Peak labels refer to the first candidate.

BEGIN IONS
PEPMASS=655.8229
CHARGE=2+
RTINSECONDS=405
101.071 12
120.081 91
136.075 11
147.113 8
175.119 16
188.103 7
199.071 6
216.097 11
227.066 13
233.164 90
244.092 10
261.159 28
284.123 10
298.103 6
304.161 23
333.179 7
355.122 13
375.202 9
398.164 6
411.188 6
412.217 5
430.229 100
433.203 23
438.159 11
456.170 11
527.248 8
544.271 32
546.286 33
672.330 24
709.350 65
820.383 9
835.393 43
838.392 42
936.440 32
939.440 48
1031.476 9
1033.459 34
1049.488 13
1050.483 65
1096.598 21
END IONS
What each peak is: 147.11 = y1, 333.18 = y3, 430.23 = y4, 544.27 = y5, 672.33 = y6, 835.39 = y7, 936.44 = y8, 1050.48 = y9, 261.16 = b2, 375.20 = b3, 412.22 = y4-18, 527.25 = y5-17, 1033.46 = y9-17, 233.16 = a2, 188.10 = int. NT-28, 216.10 = int. NT, 284.12 = int. PGE, 398.16 = int. NPGE, 101.07 = Q immonium, 120.08 = F immonium, 136.08 = Y immonium
Top candidate: FLNTYQNPGEK - secure
Monoisotopic mass: 1309.6303 Da | Precursor mass error: +0.7 ppm | Backbone bonds with an ion: 8 of 10 | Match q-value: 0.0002 | Observed mass: 1309.631 Da | Order not fixed by the main ion series: F1-L2, G9-E10

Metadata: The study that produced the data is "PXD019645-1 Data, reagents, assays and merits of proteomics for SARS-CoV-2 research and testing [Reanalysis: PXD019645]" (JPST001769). Proteins were subjected to digestion with trypsin. Acquired on Orbitrap Fusion Lumos.